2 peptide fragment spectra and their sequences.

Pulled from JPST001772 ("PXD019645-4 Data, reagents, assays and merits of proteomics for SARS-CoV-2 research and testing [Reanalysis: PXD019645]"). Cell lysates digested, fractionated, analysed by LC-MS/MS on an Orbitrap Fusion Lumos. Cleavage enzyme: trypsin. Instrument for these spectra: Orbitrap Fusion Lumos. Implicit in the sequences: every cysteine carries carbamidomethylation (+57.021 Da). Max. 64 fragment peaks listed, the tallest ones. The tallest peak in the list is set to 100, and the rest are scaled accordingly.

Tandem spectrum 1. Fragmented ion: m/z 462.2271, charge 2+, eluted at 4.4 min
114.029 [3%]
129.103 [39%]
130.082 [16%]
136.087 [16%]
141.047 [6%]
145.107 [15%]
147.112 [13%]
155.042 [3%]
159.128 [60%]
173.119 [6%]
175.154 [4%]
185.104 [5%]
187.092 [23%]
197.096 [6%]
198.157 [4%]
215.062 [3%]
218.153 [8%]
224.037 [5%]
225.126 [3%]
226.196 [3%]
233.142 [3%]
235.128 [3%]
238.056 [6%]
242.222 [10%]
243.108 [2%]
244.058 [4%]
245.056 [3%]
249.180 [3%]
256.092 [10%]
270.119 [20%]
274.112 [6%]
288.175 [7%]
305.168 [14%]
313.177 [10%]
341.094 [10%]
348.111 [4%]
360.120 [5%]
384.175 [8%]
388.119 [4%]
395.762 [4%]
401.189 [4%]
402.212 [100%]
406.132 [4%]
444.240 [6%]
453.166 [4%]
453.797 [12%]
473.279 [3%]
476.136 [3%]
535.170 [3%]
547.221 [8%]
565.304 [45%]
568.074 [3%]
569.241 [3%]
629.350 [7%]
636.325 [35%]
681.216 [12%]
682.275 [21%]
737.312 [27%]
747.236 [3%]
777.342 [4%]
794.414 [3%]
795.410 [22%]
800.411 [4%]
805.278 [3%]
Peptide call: DATAYPSAK - confident, 99%
Calculated mass: 922.4396 Da
Annotated peaks:
mz,ion
129.103,y1-H2O+
130.082,y1-NH3+
147.112,y1+
218.153,y2+
270.119,b3-H2O+
565.304,y5+
636.325,y6+
777.342,b8+

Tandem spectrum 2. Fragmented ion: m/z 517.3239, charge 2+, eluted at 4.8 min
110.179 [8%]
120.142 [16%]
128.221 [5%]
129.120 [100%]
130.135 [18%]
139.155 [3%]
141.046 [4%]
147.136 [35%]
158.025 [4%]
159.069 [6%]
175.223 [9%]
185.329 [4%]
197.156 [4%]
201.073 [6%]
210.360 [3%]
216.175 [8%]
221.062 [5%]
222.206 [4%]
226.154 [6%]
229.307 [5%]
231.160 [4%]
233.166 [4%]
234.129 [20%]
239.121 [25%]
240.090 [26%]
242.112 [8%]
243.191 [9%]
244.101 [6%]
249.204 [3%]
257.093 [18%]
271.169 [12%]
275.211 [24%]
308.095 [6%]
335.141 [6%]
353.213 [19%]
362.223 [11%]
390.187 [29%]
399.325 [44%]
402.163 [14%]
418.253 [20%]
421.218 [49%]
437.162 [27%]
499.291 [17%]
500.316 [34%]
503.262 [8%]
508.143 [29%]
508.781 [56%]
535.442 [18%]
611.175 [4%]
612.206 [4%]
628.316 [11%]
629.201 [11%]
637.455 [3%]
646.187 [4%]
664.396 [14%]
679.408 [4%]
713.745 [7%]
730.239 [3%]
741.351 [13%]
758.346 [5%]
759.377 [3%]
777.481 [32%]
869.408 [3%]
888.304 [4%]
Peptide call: QKLEFLKK - probable, 90%
Calculated mass: 1032.6332 Da
Annotated peaks:
mz,ion
275.211,y2+
353.213,b3-NH3+
499.291,b4+
664.396,y5+
777.481,y6+